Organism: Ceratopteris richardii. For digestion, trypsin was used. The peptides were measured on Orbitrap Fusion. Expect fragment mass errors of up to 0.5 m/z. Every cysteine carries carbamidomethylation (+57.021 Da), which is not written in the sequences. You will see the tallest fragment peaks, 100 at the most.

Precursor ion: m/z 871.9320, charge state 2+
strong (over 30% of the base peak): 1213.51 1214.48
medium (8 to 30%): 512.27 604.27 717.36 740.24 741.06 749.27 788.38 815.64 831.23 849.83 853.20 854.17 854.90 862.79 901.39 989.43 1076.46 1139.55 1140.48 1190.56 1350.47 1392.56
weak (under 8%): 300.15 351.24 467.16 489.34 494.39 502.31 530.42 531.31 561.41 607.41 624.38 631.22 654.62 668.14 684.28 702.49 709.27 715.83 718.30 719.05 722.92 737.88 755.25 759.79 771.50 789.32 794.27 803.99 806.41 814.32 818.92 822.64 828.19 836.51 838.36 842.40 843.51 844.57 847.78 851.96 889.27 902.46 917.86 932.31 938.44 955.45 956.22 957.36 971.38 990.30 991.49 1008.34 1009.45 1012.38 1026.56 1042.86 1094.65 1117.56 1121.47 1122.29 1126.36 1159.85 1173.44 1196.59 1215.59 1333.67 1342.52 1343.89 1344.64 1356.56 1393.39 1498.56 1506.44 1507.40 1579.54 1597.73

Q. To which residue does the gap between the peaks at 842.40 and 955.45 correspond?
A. That is a gap of 113.05, so it matches leucine or isoleucine (L/I) (residue mass 113.08).

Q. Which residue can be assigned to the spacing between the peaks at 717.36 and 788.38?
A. Gap: 71.02 | Match: alanine (A) | Residue mass: 71.04

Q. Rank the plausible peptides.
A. {"IGETEPSQLAIDENAR": 0.99}

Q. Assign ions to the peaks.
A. 300.15 -> b3+ | 489.34 -> y4+ | 502.31 -> a5+ | 512.27 -> b5-H2O+ | 604.27 -> y5+ | 717.36 -> y6+ | 718.30 -> y6+ 13C | 788.38 -> y7+ | 789.32 -> y7+ 13C | 815.64 -> y15++ | 842.40 -> b8+ | 843.51 -> b8+ 13C | 862.79 -> prec-H2O++ | 901.39 -> y8+ | 902.46 -> y8+ 13C | 938.44 -> b9-NH3+ | 955.45 -> b9+ | 1026.56 -> b10+ | 1121.47 -> b11-H2O+ | 1122.29 -> b11-H2O+ 13C | 1139.55 -> b11+ | 1196.59 -> y11-NH3+ | 1213.51 -> y11+ | 1214.48 -> y11+ 13C

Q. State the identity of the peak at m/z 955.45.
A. Peak m/z 955.45 -> b9+: the first 9 residues (IGETEPSQL), charge 1+.

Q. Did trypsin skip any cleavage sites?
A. Missed sites: 0.

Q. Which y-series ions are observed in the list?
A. y4, y5, y6, y7, y8, y11 and y15.